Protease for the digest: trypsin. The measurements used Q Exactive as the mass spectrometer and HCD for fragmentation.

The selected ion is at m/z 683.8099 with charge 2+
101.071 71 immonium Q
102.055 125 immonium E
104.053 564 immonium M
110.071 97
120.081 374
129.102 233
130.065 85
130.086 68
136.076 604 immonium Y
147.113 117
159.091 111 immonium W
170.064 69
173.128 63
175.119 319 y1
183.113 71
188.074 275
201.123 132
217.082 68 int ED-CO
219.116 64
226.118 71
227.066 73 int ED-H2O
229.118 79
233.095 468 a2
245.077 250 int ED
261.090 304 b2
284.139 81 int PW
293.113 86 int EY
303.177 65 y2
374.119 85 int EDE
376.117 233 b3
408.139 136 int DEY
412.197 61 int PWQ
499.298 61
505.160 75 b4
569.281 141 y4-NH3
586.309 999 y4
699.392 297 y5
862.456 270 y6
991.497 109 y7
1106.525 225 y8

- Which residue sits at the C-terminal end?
  R, that is, arginine.

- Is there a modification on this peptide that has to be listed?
  No, there is none to report.

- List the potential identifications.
  #1 MEDEYLPWQR, 99%

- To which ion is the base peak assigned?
  The ion y4 gives the peak at m/z 586.309; it corresponds to the last 4 residues (PWQR), charge 1+.

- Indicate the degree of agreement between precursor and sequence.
  The expected m/z is 683.8084, making the error +2.1 ppm.

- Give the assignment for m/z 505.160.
  The signal at m/z 505.160 corresponds to b4, namely the first 4 residues (MEDE), charge 1+.